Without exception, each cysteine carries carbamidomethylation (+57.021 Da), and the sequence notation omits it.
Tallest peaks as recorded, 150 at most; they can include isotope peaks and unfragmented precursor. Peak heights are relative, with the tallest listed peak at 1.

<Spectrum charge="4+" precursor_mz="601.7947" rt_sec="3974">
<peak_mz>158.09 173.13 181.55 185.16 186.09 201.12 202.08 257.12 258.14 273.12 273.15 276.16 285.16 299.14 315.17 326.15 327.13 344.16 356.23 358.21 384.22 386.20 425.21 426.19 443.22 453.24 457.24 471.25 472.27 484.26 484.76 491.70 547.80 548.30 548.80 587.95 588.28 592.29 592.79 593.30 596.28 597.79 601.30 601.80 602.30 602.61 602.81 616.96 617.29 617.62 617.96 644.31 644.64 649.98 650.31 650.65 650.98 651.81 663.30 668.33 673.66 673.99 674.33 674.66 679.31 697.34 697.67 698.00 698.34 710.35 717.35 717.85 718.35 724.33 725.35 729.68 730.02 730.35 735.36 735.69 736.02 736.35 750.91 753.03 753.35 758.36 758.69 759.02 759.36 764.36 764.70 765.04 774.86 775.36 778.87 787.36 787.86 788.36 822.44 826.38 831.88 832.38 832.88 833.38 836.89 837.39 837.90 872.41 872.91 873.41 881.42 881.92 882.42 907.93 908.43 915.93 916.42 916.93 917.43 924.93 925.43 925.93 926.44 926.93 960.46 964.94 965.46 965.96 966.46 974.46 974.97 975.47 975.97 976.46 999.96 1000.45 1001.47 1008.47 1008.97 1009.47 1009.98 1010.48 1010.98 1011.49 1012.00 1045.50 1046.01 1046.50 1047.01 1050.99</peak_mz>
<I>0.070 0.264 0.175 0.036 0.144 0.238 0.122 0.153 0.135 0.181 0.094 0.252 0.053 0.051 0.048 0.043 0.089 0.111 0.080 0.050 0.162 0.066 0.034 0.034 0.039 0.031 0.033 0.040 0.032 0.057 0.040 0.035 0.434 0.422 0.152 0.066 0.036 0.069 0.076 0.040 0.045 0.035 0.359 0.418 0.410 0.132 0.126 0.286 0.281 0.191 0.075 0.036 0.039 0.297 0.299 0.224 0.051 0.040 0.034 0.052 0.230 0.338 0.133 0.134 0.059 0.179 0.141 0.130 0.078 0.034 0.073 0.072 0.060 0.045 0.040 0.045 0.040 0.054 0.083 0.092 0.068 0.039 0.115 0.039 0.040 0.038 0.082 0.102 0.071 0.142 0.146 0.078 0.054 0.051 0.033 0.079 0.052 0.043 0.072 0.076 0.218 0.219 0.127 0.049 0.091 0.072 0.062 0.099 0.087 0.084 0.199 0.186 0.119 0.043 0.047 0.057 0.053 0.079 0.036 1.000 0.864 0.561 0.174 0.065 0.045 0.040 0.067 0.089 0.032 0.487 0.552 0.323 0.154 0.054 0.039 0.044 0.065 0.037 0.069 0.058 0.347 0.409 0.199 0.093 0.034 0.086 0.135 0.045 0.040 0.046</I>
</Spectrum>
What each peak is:
ion	m/z
y2 +EK	276.16
y5 +CKD	679.31
y6 +F	826.38
y12++	717.35
y13++ +D	774.86
y14++ +N	831.88
y15++ +V	881.42
y15+++	587.95
y16++ +S	924.93
y16+++	616.96
y17++ +V	974.46
y17+++	649.98
y18++ +A	1009.98
y18+++	673.66
y19++ +A	1045.50
y19+++	697.34
y20+++ +N	735.36
y21+++ +S	764.36
b2 +IS	201.12
b3 +N	315.17
b4 +A	386.20
b5 +A	457.24
b20+++	710.35
y2-H2O	258.14
y15-H2O++	872.41
y16-H2O++	915.93
y17-H2O++	965.46
y17-NH3++	965.96
y18-NH3++	1001.47
a2	173.13
a4	358.21
int(NA-CO)	158.09
int(NA)	186.09
int(SN)	202.08
int(NAA)	257.12
int(SNA)	273.12
int(SNAA)	344.16
int(ALAQ)	384.22
y15+++ isotope	588.28
y16+++ isotope	617.29
y16+++ 2nd isotope	617.62
y16+++ 3rd isotope	617.96
y17+++ isotope	650.31
y17+++ 2nd isotope	650.65
y17+++ 3rd isotope	650.98
y18+++ isotope	673.99
y18+++ 2nd isotope	674.33
y18+++ 3rd isotope	674.66
y19+++ isotope	697.67
y19+++ 2nd isotope	698.00
y19+++ 3rd isotope	698.34
y12++ isotope	717.85
y12++ 2nd isotope	718.35
y20+++ isotope	735.69
y20+++ 2nd isotope	736.02
y20+++ 3rd isotope	736.35
y21+++ isotope	764.70
y21+++ 2nd isotope	765.04
y13++ isotope	775.36
y14++ isotope	832.38
y14++ 2nd isotope	832.88
y14++ 3rd isotope	833.38
y15-H2O++ isotope	872.91
y15-H2O++ 2nd isotope	873.41
y15++ isotope	881.92
y15++ 2nd isotope	882.42
y16++ isotope	925.43
y16++ 2nd isotope	925.93
y16++ 3rd isotope	926.44
y17-NH3++ isotope	966.46
y17++ isotope	974.97
y17++ 2nd isotope	975.47
y17++ 3rd isotope	975.97
y18++ isotope	1010.48
y18++ 2nd isotope	1010.98
y18++ 3rd isotope	1011.49
y19++ isotope	1046.01
y19++ 2nd isotope	1046.50
y19++ 3rd isotope	1047.01
Leading candidate: ISNAAVSVNDHSALAQFCKDEK
How sure: 99%
Chemical formula: C101H162N30O36S
Calculated mass: 2403.1489 Da
Precursor error: +0.3 ppm
Bond coverage: 13 of 21
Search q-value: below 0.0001
Observed mass: 2403.150 Da
Order not fixed by the main ion series: H11-Q16, C18-D20, E21-K22

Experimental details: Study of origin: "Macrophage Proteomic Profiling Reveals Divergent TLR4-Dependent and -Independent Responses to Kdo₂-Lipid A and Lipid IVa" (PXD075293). The biological source of the sample is Mus musculus. Sample details: strain: immortalized bone-marrow-derived macrophages (iBMDM); material: cells; genotype: wild type; treatment: Pam3CSK4 priming then transfected Kdo2-lipid A (double stimulation); time: 6 h priming then 24 h transfection. Protein cleavage by trypsin. For these measurements the instrument was LTQ Orbitrap Elite and fragmentation was done by HCD.